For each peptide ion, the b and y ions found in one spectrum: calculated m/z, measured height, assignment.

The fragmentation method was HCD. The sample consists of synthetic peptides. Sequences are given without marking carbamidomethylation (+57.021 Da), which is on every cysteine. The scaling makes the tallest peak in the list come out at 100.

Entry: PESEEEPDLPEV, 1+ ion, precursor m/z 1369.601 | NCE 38
227.103	100	b2
247.129	6	y2
314.135	41	b3
344.182	52	y3
443.177	32	b4
572.220	22	b5
701.262	16	b6

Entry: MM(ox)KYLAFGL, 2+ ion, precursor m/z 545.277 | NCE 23
132.102	26	y1
189.123	100	y2
279.083	33	b2
336.192	57	y3
377.685	4	b6(2+)
407.178	9	b3
407.229	25	y4
451.219	47	b7(2+)
479.730	36	b8(2+)
520.313	6	y5
570.241	12	b4
683.326	35	b5
754.363	77	b6
811.471	71	y7
901.431	88	b7
958.507	63	y8

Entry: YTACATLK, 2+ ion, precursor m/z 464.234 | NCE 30
147.113	13	y1
260.197	9	y2
265.118	21	b2
332.178	2	y6(2+)
336.155	1	b3
361.245	10	y3
382.702	2	y7(2+)
432.282	11	y4
592.312	26	y5
663.349	100	y6
764.397	61	y7

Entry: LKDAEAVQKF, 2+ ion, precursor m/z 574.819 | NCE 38
166.086	17	y1
242.186	39	b2
294.181	100	y2
314.669	2	b6(2+)
357.213	32	b3
422.240	34	y3
428.250	5	b4
518.277	23	y9(2+)
521.308	15	y4
557.293	11	b5
592.345	20	y5
628.330	28	b6
721.388	10	y6
727.398	20	b7
792.425	16	y7
855.457	8	b8
907.452	47	y8
1035.547	5	y9

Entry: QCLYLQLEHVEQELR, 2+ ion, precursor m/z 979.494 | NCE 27
175.119	22	y1
288.203	36	y2
289.096	35	b2
402.181	48	b3
417.246	8	y3
545.304	36	y4
565.244	36	b4
640.833	6	y10(2+)
674.347	57	y5
678.328	28	b5
697.375	20	y11(2+)
773.415	45	y6
778.907	35	y12(2+)
806.387	9	b6
835.449	45	y13(2+)
910.474	100	y7
915.464	32	y14(2+)
1039.517	96	y8
1048.513	8	b8
1152.601	98	y9
1185.572	19	b9
1280.659	99	y10
1284.641	24	b10
1393.743	85	y11
1556.807	51	y12
1669.891	29	y13
1670.784	16	b13

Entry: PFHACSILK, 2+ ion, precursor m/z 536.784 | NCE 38
147.113	91	y1
245.128	17	b2
260.197	52	y2
307.131	8	b5(2+)
350.647	12	b6(2+)
373.281	4	y3
382.187	29	b3
414.723	100	y7(2+)
453.224	17	b4
460.313	10	y4
488.258	19	y8(2+)
613.255	15	b5
620.344	29	y5
691.381	72	y6
700.287	32	b6
813.371	10	b7
828.440	53	y7
975.508	12	y8

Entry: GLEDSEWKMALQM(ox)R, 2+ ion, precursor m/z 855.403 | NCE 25
171.113	15	b2
175.119	18	y1
300.155	6	b3
322.154	14	y2
415.182	11	b4
450.213	29	y3
502.214	11	b5
540.278	9	y8(2+)
563.297	32	y4
604.799	4	y9(2+)
631.257	35	b6
634.334	66	y5
648.315	93	y10(2+)
705.829	46	y11(2+)
765.375	100	y6
770.350	45	y12(2+)
817.336	39	b7
826.892	8	y13(2+)
893.470	55	y7
945.431	12	b8
1076.472	35	b9
1079.549	53	y8
1147.509	19	b10
1208.591	11	y9
1260.593	20	b11
1295.624	7	y10
1388.651	7	b12
1410.650	8	y11
1535.687	6	b13
1539.693	3	y12